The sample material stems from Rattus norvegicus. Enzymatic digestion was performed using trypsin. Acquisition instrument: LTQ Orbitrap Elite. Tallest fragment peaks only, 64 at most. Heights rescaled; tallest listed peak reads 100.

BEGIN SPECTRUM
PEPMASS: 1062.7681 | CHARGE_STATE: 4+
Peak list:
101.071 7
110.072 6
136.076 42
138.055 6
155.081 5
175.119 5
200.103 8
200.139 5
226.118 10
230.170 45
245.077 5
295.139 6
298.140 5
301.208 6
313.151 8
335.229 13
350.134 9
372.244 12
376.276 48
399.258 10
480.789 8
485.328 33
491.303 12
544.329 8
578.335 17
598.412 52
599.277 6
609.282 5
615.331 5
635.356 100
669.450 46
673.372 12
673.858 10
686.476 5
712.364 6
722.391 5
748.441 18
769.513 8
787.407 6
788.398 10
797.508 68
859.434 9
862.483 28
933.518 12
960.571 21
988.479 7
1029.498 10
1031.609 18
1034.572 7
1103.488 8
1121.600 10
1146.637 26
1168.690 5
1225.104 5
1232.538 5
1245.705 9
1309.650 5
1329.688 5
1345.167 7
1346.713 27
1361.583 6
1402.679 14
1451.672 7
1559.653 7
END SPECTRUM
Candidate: [TMT6plex]-AALLAQYADVT[Phospho]DEEDEADEK[TMT6plex]ADPGASTANIGSDK[TMT6plex]
Confidence in the match: confident
Other contenders: nothing close
Chemical formula: C168[13C]12H287N41[15N]3O71P
Error: +4.3 ppm
Matched intensity: 82%
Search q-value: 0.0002
Protein: Coiled-coil domain-containing protein 43 (Ccdc43, Q5BK07)
Precursor neutral mass: 4247.043 Da
Order taken from the database: T11-E14, D15-D22, P23-A25
Peak annotations: 101.071 -> imm Q, 136.076 -> imm Y, 155.081 -> internal-PG, 200.103 -> internal-AQ, 226.118 -> internal-PGA, 230.170 -> cleaved tag, 245.077 -> internal-DE, 301.208 -> b1, 313.151 -> internal-PGAS, 350.134 -> internal-YAD, 372.244 -> b2, 376.276 -> y1, 485.328 -> b3, 491.303 -> y2, 544.329 -> internal-K[TMT6plex]AD, 578.335 -> y3, 598.412 -> b4, 635.356 -> y4, 669.450 -> b5, 673.372 -> internal-ADEK[TMT6plex], 673.858 -> y12(2+), 748.441 -> y5, 769.513 -> a6, 797.508 -> b6, 862.483 -> y6, 933.518 -> y7, 960.571 -> b7, 1031.609 -> b8, 1034.572 -> y8, 1121.600 -> y9, 1146.637 -> b9, 1225.104 -> y20(2+), 1245.705 -> b10, 1309.650 -> b20-H3PO4(2+), 1329.688 -> y12-NH3, 1345.167 -> b21-H3PO4(2+), 1346.713 -> y12, 1402.679 -> b22-H3PO4(2+), 1451.672 -> b22(2+)